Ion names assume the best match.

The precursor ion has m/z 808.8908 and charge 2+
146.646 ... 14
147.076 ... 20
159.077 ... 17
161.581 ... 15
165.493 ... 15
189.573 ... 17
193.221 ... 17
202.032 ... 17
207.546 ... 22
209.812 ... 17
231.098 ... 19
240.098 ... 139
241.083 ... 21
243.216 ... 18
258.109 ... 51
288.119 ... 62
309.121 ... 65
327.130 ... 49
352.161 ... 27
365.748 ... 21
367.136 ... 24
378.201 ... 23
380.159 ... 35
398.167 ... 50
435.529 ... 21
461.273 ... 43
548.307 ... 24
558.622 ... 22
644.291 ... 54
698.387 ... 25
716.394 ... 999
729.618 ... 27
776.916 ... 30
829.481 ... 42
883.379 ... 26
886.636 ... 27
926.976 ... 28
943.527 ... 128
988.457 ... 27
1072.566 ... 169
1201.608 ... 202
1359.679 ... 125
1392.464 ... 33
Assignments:
461.273 → y4
548.307 → y5
716.394 → y7
829.481 → y8
943.527 → y9
1072.566 → y10
1201.608 → y11
1359.679 → y13
258.109 → b2
698.387 → y7-H2O
240.098 → b2-H2O
241.083 → b2-NH3
327.130 → b3-H2O
398.167 → b4-H2O
883.379 → b8-H2O
159.077 → int. SA
288.119 → int. SAE
Proposed peptide: EQSAEENIPASSLNK, 0.99
PTMs: none
Elemental formula: C66H109N19O28
Monoisotopic mass: 1615.7689 Da
Precursor mass error: -1.2 ppm
Explained intensity: 77%
Source protein: Integrator complex subunit 6 (Ints6, Q6PCM2)
Organism: Mus musculus
Residues whose order the peaks leave open: E1-Q2, S3-A4, P9-A10, S12-K15

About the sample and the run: The sample under study is from Mus musculus. Desthiobiotinylated in vitro transcribed RNA probes on streptavidin beads incubated with differentiated CAD or N2a cell lysate; eluates TCA-precipitated, microwave-assisted trypsin digestion; nanoAcquity UPLC with Q Exactive, HCD; MaxQuant label-free. The digest was prepared with trypsin. Data were collected on Q Exactive HF. Where isotope peaks gave a fragment's charge, it was converted to its singly charged m/z.